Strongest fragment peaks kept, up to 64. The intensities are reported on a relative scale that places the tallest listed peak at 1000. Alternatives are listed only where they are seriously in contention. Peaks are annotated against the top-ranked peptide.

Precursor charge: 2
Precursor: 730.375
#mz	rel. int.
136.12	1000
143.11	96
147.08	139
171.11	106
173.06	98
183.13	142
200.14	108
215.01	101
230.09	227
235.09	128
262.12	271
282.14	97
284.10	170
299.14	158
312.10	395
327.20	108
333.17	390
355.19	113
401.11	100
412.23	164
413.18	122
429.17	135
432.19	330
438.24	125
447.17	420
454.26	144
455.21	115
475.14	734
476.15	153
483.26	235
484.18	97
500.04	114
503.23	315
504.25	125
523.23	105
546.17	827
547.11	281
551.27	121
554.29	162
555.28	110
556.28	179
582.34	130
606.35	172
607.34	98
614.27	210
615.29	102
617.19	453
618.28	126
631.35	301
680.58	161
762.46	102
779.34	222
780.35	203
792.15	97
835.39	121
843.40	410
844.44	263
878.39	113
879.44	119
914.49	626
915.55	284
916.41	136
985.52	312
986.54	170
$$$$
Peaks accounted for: {"y1 +K": 147.08, "y2 +D": 262.12, "y3 +A": 333.17, "y4 +V": 432.19, "y5 +A": 503.23, "y6 +Q": 631.35, "y8 +LV": 843.40, "y9 +A": 914.49, "y10 +A": 985.52, "b2 +(-17.03)-QA": 183.13, "b3 +E": 312.10, "b4 +Y": 475.14, "b5 +A": 546.17, "b6 +A": 617.19, "y6-NH3": 614.27, "a3": 284.10, "a4": 447.17, "Y immonium": 136.12, "b4 M+1": 476.15, "y5 M+1": 504.25, "b5 M+1": 547.11, "y6-NH3 M+1": 615.29, "b6 M+1": 618.28, "y8 M+1": 844.44, "y9 M+1": 915.55, "y10 M+1": 986.54}
Assignment: (-17.03)-QAEYAALVQAVADK
ID confidence: 0.99
Elemental formula: C65H102N16O22
Monoisotopic mass: 1458.7355 Da
Intensity explained: 64%
Bonds covered: 11 of 13
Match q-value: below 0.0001
Species: Trichodesmium erythraeum
Neutral mass: 1458.735 Da
Order not fixed by the main ion series: Q1-A2, L7-V8

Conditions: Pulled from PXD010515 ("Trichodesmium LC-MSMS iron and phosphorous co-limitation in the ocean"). The biological material was derived from Trichodesmium erythraeum IMS101. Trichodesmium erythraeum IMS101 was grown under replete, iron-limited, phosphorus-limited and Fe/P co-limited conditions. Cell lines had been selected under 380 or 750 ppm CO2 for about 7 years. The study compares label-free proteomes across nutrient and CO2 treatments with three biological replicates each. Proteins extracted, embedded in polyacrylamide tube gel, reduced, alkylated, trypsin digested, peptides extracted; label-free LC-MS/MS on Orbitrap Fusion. Sample details: strain: IMS101. Protease: trypsin. Mass spectrometer used: Orbitrap Fusion. Expect fragment mass errors of up to 0.5 m/z.